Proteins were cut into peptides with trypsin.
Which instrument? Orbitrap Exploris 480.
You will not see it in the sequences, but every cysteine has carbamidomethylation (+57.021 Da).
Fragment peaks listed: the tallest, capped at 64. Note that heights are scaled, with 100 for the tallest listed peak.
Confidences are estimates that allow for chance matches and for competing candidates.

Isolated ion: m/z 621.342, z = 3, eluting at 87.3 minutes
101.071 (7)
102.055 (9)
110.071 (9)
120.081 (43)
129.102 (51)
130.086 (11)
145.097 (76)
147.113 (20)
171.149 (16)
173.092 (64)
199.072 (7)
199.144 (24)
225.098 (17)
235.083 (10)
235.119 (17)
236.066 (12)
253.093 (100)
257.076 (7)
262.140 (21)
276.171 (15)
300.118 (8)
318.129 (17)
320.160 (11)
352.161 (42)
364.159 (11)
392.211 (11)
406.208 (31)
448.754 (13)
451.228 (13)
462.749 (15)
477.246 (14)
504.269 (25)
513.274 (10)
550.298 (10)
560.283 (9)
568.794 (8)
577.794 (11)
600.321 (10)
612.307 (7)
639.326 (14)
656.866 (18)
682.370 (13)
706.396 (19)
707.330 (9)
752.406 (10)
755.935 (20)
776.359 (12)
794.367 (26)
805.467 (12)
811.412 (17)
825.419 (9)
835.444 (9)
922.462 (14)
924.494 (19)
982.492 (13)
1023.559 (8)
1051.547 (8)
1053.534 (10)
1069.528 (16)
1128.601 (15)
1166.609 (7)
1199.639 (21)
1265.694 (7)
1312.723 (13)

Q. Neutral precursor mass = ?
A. 1861.004 Da, calculated as (m/z − 1.00728) × 3.

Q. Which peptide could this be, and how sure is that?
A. DHVVVLAGTNRPDILDK
Conf.: near certain
Alternatives: none found

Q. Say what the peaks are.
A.
imm. H	110.07
y1-H2O	129.10
y1-NH3	130.09
y1	147.11
a2	225.10
b2-H2O	235.08
b2	253.09
y2	262.14
b3	352.16
b4	451.23
b5	550.30
y11++	600.32
y12++	656.87
y13++	706.40
y14++	755.94
y15++	805.47
y10	1128.60
y11	1199.64
y12	1312.72

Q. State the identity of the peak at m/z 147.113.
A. m/z: 147.113 | Ion: y1 | Description: the last residue (K), charge 1+

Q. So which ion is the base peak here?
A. That's b2 at m/z 253.093, in other words the first 2 residues (DH), charge 1+.

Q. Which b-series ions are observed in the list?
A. b2, b3, b4 and b5.